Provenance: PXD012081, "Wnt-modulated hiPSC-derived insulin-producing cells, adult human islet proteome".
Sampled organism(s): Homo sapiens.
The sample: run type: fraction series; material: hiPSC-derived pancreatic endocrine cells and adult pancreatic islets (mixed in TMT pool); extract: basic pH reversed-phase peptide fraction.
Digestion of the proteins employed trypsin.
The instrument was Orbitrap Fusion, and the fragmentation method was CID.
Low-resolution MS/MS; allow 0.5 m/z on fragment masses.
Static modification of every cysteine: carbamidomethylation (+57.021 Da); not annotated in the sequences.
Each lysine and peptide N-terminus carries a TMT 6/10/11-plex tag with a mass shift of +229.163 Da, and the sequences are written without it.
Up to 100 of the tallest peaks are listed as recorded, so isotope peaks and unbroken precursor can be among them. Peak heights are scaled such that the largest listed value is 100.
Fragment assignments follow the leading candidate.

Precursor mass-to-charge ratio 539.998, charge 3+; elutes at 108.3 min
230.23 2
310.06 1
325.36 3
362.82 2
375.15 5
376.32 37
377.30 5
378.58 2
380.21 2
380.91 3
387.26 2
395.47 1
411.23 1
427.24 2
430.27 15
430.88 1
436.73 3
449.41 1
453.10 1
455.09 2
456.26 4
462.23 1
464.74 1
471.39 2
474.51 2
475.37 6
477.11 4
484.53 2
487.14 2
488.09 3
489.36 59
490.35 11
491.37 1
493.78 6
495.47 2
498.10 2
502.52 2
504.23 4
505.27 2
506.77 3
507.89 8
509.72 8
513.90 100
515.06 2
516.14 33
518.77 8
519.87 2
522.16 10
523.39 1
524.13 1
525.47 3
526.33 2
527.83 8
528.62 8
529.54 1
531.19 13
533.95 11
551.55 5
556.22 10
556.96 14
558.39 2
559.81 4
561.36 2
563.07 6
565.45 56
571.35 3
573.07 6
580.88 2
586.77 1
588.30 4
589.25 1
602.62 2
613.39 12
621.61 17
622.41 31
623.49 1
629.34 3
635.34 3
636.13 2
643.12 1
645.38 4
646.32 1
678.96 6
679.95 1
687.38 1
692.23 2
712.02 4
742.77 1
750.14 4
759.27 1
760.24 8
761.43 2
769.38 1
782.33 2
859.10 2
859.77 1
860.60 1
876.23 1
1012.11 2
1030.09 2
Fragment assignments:
376.32 → y1 +K
489.36 → y2 +L
588.30 → y3 +V
645.38 → y4 +G
380.21 → y5++ +N
629.34 → b4
760.24 → b5 +M
565.45 → b9++
571.35 → y3-NH3
427.24 → b2-H2O
556.22 → b9-H2O++
430.27 → b6++ or y6++
516.14 → b3 or b8++
621.61 → b10++ or y10-H2O++
533.95 → precursor-H2O+++
377.30 → y1 iso1
490.35 → y2 iso1
589.25 → y3 iso1
646.32 → y4 iso1
761.43 → b5 iso1
Best candidate: QSALMVNGVLK
Certainty: 0.99
Elemental formula: C66[13C]8H130N16[15N]2O19S; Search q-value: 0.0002; From protein: SWI/SNF-related matrix-associated actin-dependent regulator of chromatin subfamily A member 4 (SMARCA4, P51532); Protein positions: 745-755; Organism: Homo sapiens; Order taken from the database: Q1-L4